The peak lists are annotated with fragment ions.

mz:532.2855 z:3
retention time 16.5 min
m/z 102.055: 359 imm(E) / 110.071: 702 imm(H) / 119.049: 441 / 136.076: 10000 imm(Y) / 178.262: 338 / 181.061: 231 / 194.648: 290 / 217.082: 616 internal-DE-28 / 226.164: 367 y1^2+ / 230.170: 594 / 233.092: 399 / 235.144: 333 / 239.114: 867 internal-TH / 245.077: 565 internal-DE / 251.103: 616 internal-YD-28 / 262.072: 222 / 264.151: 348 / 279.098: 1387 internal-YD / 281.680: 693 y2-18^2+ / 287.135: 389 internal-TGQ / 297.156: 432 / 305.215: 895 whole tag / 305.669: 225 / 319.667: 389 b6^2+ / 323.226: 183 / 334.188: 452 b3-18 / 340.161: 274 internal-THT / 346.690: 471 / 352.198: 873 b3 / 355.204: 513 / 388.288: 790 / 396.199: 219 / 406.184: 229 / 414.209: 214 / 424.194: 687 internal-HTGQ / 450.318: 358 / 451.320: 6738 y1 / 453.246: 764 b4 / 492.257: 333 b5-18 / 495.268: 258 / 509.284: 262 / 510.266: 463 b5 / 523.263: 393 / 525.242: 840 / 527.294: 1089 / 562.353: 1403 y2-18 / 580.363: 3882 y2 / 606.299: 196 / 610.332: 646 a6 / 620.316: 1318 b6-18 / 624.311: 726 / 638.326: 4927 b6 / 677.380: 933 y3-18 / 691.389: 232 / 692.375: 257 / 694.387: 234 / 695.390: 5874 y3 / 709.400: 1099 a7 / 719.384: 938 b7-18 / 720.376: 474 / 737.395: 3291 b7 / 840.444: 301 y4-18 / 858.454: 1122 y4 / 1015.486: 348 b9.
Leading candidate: ITHTGQVYDEK(tmtpro)
Assignment confidence: firm
PTMs: a TMTpro tag on K11
Molecular formula: C64[13C]7H112N16[15N]2O23
Precursor mass error: +1.5 ppm
Backbone bonds with an ion: 8 of 10
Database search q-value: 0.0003
Order not shown by the fragments: I1-H3

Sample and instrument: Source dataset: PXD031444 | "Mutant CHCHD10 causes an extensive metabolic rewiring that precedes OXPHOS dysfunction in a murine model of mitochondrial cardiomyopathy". Origin (species): Mus musculus. Experimental condition: material: heart. The digestion used trypsin. The peptide ions were fragmented by HCD; the mass spectrometer was Orbitrap Fusion Lumos.